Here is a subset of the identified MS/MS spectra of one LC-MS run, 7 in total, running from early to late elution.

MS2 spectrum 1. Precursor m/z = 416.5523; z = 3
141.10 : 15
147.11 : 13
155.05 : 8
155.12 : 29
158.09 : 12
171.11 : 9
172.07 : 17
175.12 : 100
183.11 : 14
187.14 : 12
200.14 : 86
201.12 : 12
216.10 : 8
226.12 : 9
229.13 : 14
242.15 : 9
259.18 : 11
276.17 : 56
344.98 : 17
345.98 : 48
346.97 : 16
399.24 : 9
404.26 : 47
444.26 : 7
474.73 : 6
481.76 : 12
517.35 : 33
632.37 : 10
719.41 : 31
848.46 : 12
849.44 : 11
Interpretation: NIGNESDIKTR with an M+1 precursor
ID confidence: very high
Other contenders: n/a
Share of listed intensity explained: 63%
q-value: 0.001
From protein: Ribonuclease L (RNASEL, A0A9L0RM21)
Measured neutral mass: 1246.635 Da (M+1 peak)
Order taken from the database: N1-G3
Assignments: y1 175.12; y2 276.17; y3 404.26; y4 517.35; y4++ 259.18; y5 632.37; y6 719.41; y7 848.46; y8++ 481.76; y1-NH3 158.09; a2 200.14; int IG 171.11; int GN 172.07

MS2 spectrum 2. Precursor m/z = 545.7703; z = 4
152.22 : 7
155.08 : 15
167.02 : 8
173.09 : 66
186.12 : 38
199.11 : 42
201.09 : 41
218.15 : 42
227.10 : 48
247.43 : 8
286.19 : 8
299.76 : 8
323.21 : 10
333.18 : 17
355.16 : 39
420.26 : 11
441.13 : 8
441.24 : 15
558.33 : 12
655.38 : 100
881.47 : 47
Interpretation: AEPEQTEGAAEGKPEPPKDAK with an M+1 precursor
ID confidence: high
Other contenders: n/a
Share of listed intensity explained: 88%
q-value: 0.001
From protein: Brain abundant membrane attached signal protein 1 (BASP1, A0A5F5PF14)
Measured neutral mass: 2179.052 Da (M+1 peak)
Order taken from the database: A1-E2, P3-K13, P14-E15, P17-K18, A20-K21
Assignments: y2 218.15; y3 333.18; y5 558.33; y6 655.38; y8 881.47; y8++ 441.24; b2 201.09; a2 173.09; int GK 186.12; int EP-CO 199.11; int EP 227.10; int PPK 323.21; int PEQ 355.16

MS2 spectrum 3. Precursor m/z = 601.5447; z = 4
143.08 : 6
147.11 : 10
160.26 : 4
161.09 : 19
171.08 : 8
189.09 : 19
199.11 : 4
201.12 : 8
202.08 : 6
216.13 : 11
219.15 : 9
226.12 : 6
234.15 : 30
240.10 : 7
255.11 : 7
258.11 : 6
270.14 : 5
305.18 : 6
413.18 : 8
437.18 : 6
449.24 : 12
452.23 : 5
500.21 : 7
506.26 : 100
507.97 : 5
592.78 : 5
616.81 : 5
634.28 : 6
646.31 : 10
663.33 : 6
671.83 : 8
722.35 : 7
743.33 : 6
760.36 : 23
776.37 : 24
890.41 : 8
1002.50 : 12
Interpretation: TSSHSKQFVTSSTTFN(deam)RGGSASK
ID confidence: high
Other contenders: n/a
Share of listed intensity explained: 67%
Measured neutral mass: 2402.150 Da
Order taken from the database: T1-S2, S3-H4, K6-F8, T10-R17, G19-S20
Assignments: y1 147.11; y2 234.15; y3 305.18; y5 449.24; y6 506.26; b2 189.09; b4 413.18; b5 500.21; b8++ 452.23; b9 1002.50; y2-H2O 216.13; y8-NH3 760.36; b2-H2O 171.08; b3-H2O 258.11; a2 161.09; int VT 201.12; int GGS 202.08

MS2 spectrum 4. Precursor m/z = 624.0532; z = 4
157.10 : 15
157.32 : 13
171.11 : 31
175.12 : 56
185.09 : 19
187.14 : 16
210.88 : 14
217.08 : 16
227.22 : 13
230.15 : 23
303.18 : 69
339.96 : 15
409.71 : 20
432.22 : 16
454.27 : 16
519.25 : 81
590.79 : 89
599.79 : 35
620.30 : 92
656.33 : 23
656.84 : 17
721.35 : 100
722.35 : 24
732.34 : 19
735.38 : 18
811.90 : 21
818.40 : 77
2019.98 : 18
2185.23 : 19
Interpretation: ETKLTSESHANIFESPTTSEQR with an M+1 precursor
ID confidence: high
Other contenders: n/a
Share of listed intensity explained: 66%
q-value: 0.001
From protein: Lipopolysaccharide-responsive and beige-like anchor protein (LRBA, F6R9A3)
Measured neutral mass: 2492.184 Da (M+1 peak)
Order taken from the database: E1-N11, F13-S15, P16-T17
Assignments: y1 175.12; y2 303.18; y3 432.22; y4 519.25; y5 620.30; y7 818.40; y7++ 409.71; b11++ 599.79; b12++ 656.33; b4-H2O 454.27; b11-H2O++ 590.79; int SP-CO 157.10; int SP 185.09; int SE 217.08; int TK 230.15

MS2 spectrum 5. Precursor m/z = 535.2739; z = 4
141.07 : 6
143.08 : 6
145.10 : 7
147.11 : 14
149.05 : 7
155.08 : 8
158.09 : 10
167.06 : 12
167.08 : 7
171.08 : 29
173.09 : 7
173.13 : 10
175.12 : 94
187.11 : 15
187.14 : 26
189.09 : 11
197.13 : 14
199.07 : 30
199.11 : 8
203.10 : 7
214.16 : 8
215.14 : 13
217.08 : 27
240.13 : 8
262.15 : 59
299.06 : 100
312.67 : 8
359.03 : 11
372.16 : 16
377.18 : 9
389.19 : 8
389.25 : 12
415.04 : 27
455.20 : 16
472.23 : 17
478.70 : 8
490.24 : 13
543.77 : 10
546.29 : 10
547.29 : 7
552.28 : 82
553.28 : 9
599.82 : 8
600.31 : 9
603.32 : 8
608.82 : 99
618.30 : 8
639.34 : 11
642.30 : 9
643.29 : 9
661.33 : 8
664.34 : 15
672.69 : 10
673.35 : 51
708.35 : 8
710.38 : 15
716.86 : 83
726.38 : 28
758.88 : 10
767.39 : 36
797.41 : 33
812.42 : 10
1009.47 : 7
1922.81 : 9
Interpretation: QLM(ox)TLTSELSQARDENKR with an M+2 precursor
ID confidence: very high
Other contenders: n/a
Share of listed intensity explained: 58%
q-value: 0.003
From protein: Ezrin (EZR, F7BPT4)
Measured neutral mass: 2137.066 Da (M+2 peak)
Order taken from the database: Q1-M3, S10-R13, E15-K17
Assignments: y1 175.12; y4 546.29; y5 661.33; y9++ 552.28; y10++ 608.82; y11++ 673.35; y12++ 716.86; y13++ 767.39; b3 389.19; b4 490.24; b5 603.32; y1-NH3 158.09; y9-NH3++ 543.77; y10-H2O++ 599.82; y10-NH3++ 600.31; y11-H2O++ 664.34; y12-NH3++ 708.35; y13-NH3++ 758.88; b3-NH3 372.16; b4-H2O 472.23; a2 214.16; int TS-H2O 171.08; int TL-CO 187.14; int TS 189.09; int TL-H2O 197.13; int SE-H2O 199.07; int TL 215.14; int SE 217.08

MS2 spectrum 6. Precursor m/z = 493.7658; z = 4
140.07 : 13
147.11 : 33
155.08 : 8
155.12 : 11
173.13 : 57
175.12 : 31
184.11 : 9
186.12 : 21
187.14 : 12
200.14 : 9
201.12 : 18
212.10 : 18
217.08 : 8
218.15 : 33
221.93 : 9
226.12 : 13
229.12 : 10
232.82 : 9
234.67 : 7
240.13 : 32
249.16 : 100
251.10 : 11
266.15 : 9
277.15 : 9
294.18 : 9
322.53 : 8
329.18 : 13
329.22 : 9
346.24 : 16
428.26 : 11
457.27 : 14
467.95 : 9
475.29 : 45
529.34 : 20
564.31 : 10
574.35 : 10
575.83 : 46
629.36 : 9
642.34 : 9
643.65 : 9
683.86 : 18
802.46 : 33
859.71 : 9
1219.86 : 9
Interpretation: YLQTVTDYGKDLVEKAK with an M+1 precursor
ID confidence: very high
Other contenders: n/a
Share of listed intensity explained: 55%
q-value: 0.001
From protein: Apolipoprotein A-II (APOA2, A0A9L0R4P3)
Measured neutral mass: 1971.034 Da (M+1 peak)
Order taken from the database: Y1-L2, Q3-V5, T6-D7, Y8-K10, D11-L12
Assignments: y1 147.11; y2 218.15; y3 346.24; y4 475.29; y5 574.35; y7 802.46; y10++ 575.83; y12++ 683.86; b2 277.15; y2-H2O 200.14; y2-NH3 201.12; y3-NH3 329.22; y4-H2O 457.27; a2 249.16; int GK 186.12; int TD 217.08; int DL 229.12; int QTV 329.18

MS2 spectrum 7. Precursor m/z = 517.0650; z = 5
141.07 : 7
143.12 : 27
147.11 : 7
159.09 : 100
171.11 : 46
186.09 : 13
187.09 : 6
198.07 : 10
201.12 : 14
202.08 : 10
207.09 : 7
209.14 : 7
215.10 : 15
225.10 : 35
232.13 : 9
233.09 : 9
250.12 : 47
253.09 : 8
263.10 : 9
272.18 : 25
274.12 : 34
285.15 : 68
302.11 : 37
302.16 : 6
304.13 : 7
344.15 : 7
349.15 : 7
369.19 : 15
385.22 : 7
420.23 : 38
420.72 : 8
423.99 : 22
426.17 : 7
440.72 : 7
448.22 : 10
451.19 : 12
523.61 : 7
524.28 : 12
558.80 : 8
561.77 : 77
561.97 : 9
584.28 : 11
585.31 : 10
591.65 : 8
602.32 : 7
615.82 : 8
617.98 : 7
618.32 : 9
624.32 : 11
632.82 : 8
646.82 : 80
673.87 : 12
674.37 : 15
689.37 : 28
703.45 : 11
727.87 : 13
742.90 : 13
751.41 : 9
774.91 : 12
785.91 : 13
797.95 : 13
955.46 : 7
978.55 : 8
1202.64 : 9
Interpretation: VANYFDWISHHVGRSLISQHNV with an M+2 precursor
ID confidence: high
Other contenders: n/a
Share of listed intensity explained: 37%
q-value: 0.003
From protein: Complement factor I (CFI, A0A9L0RE17)
Measured neutral mass: 2580.289 Da (M+2 peak)
Order taken from the database: V1-A2, F5-W7, S9-H10, H11-I17, S18-Q19, N21-V22
Assignments: y2 232.13; y3 369.19; y5 584.28; y12++ 673.87; y14++ 785.91; y14+++ 524.28; y15+++ 561.97; b2 171.11; b3 285.15; b4 448.22; y2-NH3 215.10; y8-NH3++ 440.72; a2 143.12; a4 420.23; int ANY 349.15; int YFD 426.17; W immonium 159.09; y12++ iso1 674.37

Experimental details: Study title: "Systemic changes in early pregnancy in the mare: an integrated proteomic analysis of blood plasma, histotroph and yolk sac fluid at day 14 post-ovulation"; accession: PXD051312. Taxon: Equus caballus. Plasma lysed in Na2CO3 with inhibitors, sonicated, urea/thiourea denatured, reduced (DTT), alkylated (iodoacetamide), Lys-C/trypsin digested, lipids precipitated with formic acid, desalted; processed in batches of 12; LC-MS/MS on Orbitrap (Exactive Plus / Exploris 480). The protease here was trypsin. Fragmentation method: HCD.